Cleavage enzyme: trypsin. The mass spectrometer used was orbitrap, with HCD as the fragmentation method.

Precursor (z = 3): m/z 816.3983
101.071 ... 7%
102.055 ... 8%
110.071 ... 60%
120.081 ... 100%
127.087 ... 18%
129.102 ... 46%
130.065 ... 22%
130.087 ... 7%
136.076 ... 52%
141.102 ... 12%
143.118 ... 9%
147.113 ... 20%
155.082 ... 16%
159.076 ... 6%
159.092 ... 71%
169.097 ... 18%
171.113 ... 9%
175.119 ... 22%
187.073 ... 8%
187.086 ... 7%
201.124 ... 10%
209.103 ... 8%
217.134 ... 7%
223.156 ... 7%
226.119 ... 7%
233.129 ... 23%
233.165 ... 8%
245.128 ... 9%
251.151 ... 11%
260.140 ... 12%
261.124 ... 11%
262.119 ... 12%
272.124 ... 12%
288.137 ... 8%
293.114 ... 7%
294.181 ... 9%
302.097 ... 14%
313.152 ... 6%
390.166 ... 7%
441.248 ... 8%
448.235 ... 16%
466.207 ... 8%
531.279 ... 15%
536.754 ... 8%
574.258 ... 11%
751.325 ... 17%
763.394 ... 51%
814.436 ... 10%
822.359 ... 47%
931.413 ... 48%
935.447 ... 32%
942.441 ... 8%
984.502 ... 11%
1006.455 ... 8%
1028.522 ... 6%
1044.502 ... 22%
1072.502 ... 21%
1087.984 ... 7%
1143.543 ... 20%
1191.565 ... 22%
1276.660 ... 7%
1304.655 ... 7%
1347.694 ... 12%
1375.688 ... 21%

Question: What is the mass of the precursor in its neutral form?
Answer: Computed: 2446.173 Da. Method: (m/z − 1.00728) × 3.

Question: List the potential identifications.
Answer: RNSTDLEDIFIAHIAGMDAMAR - 0.99

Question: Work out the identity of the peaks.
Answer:
120.08,immonium F
110.07,immonium H
931.41,b8
822.36,y8
935.45,y9
1191.57,b10
1044.50,b9
175.12,y1
1072.50,y10
1375.69,b12
1143.54,y11
751.33,y7
448.24,y4
1347.69,a12
574.26,b5
251.15,internal HI
102.06,immonium E
209.10,internal AH
466.21,b8²⁺
187.07,internal DA
536.75,y10²⁺
223.16,internal HI-CO
1276.66,a11
1304.66,b11
159.08,internal DA-CO